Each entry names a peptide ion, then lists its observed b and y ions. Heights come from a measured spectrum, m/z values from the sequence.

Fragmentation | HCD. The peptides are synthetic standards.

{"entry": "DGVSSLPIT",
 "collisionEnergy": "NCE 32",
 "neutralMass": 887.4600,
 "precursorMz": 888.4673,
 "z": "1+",
 "peak_list": [[173.056,23,"b2"],[233.150,79,"y2"],[272.124,316,"b3"],[330.202,1000,"y3"],[359.156,149,"b4"],[443.286,105,"y4"],[446.188,89,"b5"],[559.272,87,"b6"],[656.325,26,"b7"],[769.409,10,"b8"]]}

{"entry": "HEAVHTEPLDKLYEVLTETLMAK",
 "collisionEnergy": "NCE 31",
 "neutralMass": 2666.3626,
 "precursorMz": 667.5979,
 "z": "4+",
 "peak_list": [[147.113,528,"y1"],[218.150,335,"y2"],[219.111,146,"b4^2"],[267.109,352,"b2"],[287.640,616,"b5^2"],[338.164,608,"b6^2"],[349.190,335,"y3"],[402.685,641,"b7^2"],[437.214,385,"b4"],[451.212,188,"b8^2"],[507.754,242,"b9^2"],[563.322,494,"y5"],[565.267,373,"b10^2"],[574.273,594,"b5"],[629.315,258,"b11^2"],[649.339,154,"y11^2"],[692.365,678,"y6"],[793.412,1000,"y7"],[881.444,306,"b15^2"],[906.496,822,"y8"],[932.510,419,"y16^2"],[1005.565,403,"y9"],[1134.608,218,"y10"],[1297.671,203,"y11"]]}

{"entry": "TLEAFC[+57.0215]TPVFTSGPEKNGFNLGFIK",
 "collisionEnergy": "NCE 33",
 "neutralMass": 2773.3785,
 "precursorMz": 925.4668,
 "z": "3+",
 "peak_list": [[147.113,114,"y1"],[215.139,1000,"b2"],[260.197,171,"y2"],[289.189,21,"y5^2"],[344.182,505,"b3"],[407.265,76,"y3"],[415.219,236,"b4"],[464.287,210,"y4"],[562.287,44,"b5"],[577.371,63,"y5"],[682.372,22,"y12^2"],[691.414,73,"y6"],[710.883,27,"y13^2"],[754.399,52,"y14^2"],[804.923,63,"y15^2"],[878.457,187,"y16^2"],[895.504,101,"y8"],[927.991,47,"y17^2"],[940.448,15,"b17^2"],[976.517,579,"y18^2"],[1009.547,129,"y9"],[1027.041,187,"y19^2"],[1107.057,145,"y20^2"],[1137.641,80,"y10"],[1180.591,94,"y21^2"],[1216.109,55,"y22^2"],[1280.631,49,"y23^2"],[1363.737,121,"y12"],[1420.758,147,"y13"],[1507.790,145,"y14"],[1608.838,117,"y15"],[1755.906,73,"y16"],[1854.975,14,"y17"],[1952.028,54,"y18"]]}

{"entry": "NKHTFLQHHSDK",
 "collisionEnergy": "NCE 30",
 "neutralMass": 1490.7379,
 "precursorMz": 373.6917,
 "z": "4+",
 "peak_list": [[147.113,987,"y1"],[190.606,147,"b3^2"],[243.145,140,"b2"],[243.619,734,"y4^2"],[262.140,378,"y2"],[312.148,517,"y5^2"],[349.172,934,"y3"],[432.720,585,"y7^2"],[481.252,366,"b4"],[486.231,1000,"y4"],[506.254,384,"y8^2"],[556.778,153,"y9^2"],[623.290,659,"y5"],[751.348,125,"y6"]]}

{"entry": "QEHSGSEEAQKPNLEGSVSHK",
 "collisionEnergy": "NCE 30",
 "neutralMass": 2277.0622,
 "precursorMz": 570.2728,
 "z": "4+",
 "peak_list": [[147.113,66,"y1"],[235.640,12,"y4^2"],[258.108,19,"b2"],[279.156,58,"y5^2"],[284.172,91,"y2"],[307.666,195,"y6^2"],[313.630,19,"b6^2"],[371.204,168,"y3"],[372.188,60,"y7^2"],[378.151,123,"b7^2"],[395.167,56,"b3"],[428.730,37,"y8^2"],[442.673,119,"b8^2"],[465.584,52,"y13^3"],[470.272,106,"y4"],[478.191,72,"b9^2"],[482.199,18,"b4"],[534.278,150,"y10^2"],[542.221,42,"b10^2"],[598.325,185,"y11^2"],[614.326,1000,"y6"],[626.253,150,"b6"],[662.354,174,"y12^2"],[674.328,102,"y19^3"],[697.873,510,"y13^2"],[711.326,22,"b20^3"],[711.816,263,"b13^2"],[743.368,357,"y7"],[755.295,151,"b7"],[762.394,300,"y14^2"],[768.358,204,"b14^2"],[826.916,45,"y15^2"],[856.452,18,"y8"],[884.338,115,"b8"],[898.942,16,"y17^2"],[955.375,54,"b9"],[1067.548,240,"y10"],[1083.434,71,"b10"]]}

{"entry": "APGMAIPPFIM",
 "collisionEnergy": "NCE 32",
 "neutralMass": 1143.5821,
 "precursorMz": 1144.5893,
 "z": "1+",
 "peak_list": [[169.097,6,"b2"],[226.119,12,"b3"],[263.142,24,"y2"],[357.159,122,"b4"],[428.196,89,"b5"],[507.264,78,"y4"],[541.280,59,"b6"],[604.316,1000,"y5"],[638.333,11,"b7"],[717.400,13,"y6"],[882.454,17,"b9"],[995.538,8,"b10"]]}

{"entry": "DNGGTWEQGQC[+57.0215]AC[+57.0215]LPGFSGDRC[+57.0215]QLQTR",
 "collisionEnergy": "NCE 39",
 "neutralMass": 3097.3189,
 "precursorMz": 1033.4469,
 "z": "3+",
 "peak_list": [[175.119,540,"y1"],[230.077,216,"b2"],[276.167,144,"y2"],[287.099,95,"b3"],[344.120,83,"b4"],[404.225,102,"y3"],[445.168,72,"b5"],[481.253,350,"y7^2"],[517.309,131,"y4"],[567.278,81,"y9^2"],[610.794,87,"y10^2"],[645.368,114,"y5"],[712.839,71,"y12^2"],[761.365,1000,"y13^2"],[805.398,267,"y6"],[817.907,230,"y14^2"],[897.922,214,"y15^2"],[933.441,246,"y16^2"],[961.500,124,"y7"],[1013.456,236,"y17^2"],[1105.996,391,"y19^2"],[1170.026,183,"y20^2"],[1234.547,197,"y21^2"]]}

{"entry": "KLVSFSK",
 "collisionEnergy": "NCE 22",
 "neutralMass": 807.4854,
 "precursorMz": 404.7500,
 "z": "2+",
 "peak_list": [[147.113,107,"y1"],[234.145,89,"y2"],[242.186,75,"b2"],[341.255,53,"b3"],[381.213,40,"y3"],[428.287,7,"b4"],[468.245,214,"y4"],[567.314,811,"y5"],[575.355,47,"b5"],[662.387,101,"b6"],[680.398,1000,"y6"]]}

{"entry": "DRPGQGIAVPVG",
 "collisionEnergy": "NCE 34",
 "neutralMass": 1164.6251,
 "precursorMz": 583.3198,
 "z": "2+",
 "peak_list": [[175.108,68,"y2"],[272.160,1000,"y3"],[306.148,27,"b6^2"],[362.690,70,"b7^2"],[371.229,27,"y4"],[398.209,126,"b8^2"],[447.743,37,"b9^2"],[496.270,31,"b10^2"],[554.268,18,"b5"],[611.290,70,"b6"],[724.374,79,"b7"],[795.411,399,"b8"],[894.479,826,"b9"]]}

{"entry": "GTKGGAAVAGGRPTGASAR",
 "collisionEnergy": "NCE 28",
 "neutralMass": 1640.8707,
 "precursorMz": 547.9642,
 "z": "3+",
 "peak_list": [[159.076,23,"b2"],[175.119,14,"y1"],[287.171,33,"b3"],[330.177,6,"y7^2"],[344.193,40,"b4"],[401.214,12,"b5"],[436.738,7,"y9^2"],[465.249,32,"y10^2"],[472.251,25,"b6"],[492.273,33,"b12^2"],[500.768,72,"y11^2"],[550.302,87,"y12^2"],[585.821,134,"y13^2"],[621.339,64,"y14^2"],[642.357,17,"b8"],[649.850,197,"y15^2"],[659.347,25,"y7"],[678.361,1000,"y16^2"],[713.394,6,"b9"],[734.387,11,"b18^2"],[742.408,97,"y17^2"]]}

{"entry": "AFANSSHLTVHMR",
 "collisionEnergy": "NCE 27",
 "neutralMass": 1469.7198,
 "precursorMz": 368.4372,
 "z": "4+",
 "peak_list": [[175.119,227,"y1"],[219.113,348,"b2"],[222.113,305,"y3^2"],[271.647,63,"y4^2"],[298.497,95,"y7^3"],[306.159,302,"y2"],[327.508,87,"y8^3"],[356.519,70,"y9^3"],[378.713,101,"y6^2"],[389.196,74,"b11^3"],[418.212,69,"y11^3"],[443.218,565,"y3"],[447.242,567,"y7^2"],[490.758,310,"y8^2"],[534.274,704,"y9^2"],[542.287,245,"y4"],[583.291,204,"b11^2"],[591.296,611,"y10^2"],[626.814,407,"y11^2"],[643.334,976,"y5"],[756.419,1000,"y6"],[893.477,174,"y7"]]}

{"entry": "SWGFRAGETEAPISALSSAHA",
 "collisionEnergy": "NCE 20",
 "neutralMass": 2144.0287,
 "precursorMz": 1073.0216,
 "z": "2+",
 "peak_list": [[227.114,555,"y2"],[298.151,103,"y3"],[385.183,103,"y4"],[472.215,193,"y5"],[585.299,84,"y6"],[634.310,75,"b5"],[656.336,90,"y7"],[743.368,101,"y8"],[834.421,52,"y17^2"],[891.411,121,"b8"],[936.466,88,"y19^2"],[953.505,206,"y10"],[992.458,48,"b9"],[1024.542,114,"y11"],[1028.498,1000,"b20^2"],[1029.506,685,"y20^2"],[1121.501,127,"b10"],[1192.538,185,"b11"],[1254.632,80,"y13"],[1402.675,88,"b13"],[1673.828,87,"b16"]]}

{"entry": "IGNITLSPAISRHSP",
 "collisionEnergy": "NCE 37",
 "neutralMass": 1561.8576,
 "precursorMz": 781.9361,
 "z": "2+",
 "peak_list": [[116.071,73,"y1"],[171.113,149,"b2"],[203.103,59,"y2"],[285.156,857,"b3"],[340.162,43,"y3"],[398.240,59,"b4"],[432.738,35,"y8^2"],[496.263,59,"y4"],[499.287,72,"b5"],[583.295,145,"y5"],[612.359,78,"b12^2"],[696.379,68,"y6"],[767.416,150,"y7"],[864.469,1000,"y8"],[951.501,832,"y9"],[1064.585,479,"y10"],[1165.632,652,"y11"],[1278.716,50,"y12"]]}

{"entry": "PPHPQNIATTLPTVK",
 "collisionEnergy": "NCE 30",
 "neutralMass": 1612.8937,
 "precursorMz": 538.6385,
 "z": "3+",
 "peak_list": [[147.113,91,"y1"],[246.181,56,"y2"],[279.145,93,"b5^2"],[332.172,115,"b3"],[336.167,735,"b6^2"],[392.709,317,"b7^2"],[428.227,89,"b8^2"],[444.282,682,"y4"],[478.751,24,"b9^2"],[557.283,101,"b5"],[557.366,154,"y5"],[658.413,277,"y6"],[671.326,1000,"b6"],[759.461,811,"y7"],[784.410,278,"b7"],[830.498,491,"y8"],[855.447,143,"b8"]]}